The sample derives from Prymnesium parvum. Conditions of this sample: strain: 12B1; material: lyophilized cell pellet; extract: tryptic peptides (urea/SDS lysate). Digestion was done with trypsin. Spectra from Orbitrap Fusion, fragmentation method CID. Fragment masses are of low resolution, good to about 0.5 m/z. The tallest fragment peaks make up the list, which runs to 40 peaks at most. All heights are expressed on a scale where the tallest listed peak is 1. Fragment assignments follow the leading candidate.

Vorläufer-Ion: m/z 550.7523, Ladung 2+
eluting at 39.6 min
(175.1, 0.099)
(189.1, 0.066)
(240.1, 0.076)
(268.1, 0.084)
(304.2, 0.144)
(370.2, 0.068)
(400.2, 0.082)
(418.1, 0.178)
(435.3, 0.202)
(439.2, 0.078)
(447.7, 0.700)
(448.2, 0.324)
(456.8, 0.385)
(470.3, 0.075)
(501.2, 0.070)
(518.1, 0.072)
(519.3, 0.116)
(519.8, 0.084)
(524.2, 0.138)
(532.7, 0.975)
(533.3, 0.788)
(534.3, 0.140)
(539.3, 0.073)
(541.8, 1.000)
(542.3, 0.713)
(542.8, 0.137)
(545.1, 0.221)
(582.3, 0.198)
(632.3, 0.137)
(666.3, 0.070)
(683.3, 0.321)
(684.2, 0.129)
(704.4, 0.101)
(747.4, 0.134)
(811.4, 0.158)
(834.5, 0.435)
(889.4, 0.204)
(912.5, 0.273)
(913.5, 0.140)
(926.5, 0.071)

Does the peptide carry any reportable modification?
No.

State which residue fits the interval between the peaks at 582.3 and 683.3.
Peak-to-peak difference 101.0; matches threonine (T), residue mass 101.0.

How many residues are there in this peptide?
It contains 9 residues.

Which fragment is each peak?
y1+ 175.1; b2+ 189.1; y2+ 304.2; b4-H2O+ 400.2; b4+ 418.1; y3+ 435.3; y7++ 456.8; b5-H2O+ 501.2; b5+ 519.3; p-H2O++ 541.8; y4+ 582.3; y5+ 683.3; y5+ isotope 684.2; y6+ 811.4; y7+ 912.5; y7+ isotope 913.5; b8+ 926.5

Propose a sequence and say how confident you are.
TSTQTFMER (confidence 99%)

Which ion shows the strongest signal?
m/z 541.8: p-H2O++, the whole peptide after loss of water.

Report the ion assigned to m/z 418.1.
It is b4+ at m/z 418.1: the first 4 residues (TSTQ), charge 1+.

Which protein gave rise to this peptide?
Procollagen-proline 4-dioxygenase (AB1Y20_004276, A0AB34J8P0), residues 314 to 322.

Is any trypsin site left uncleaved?
Count: 0.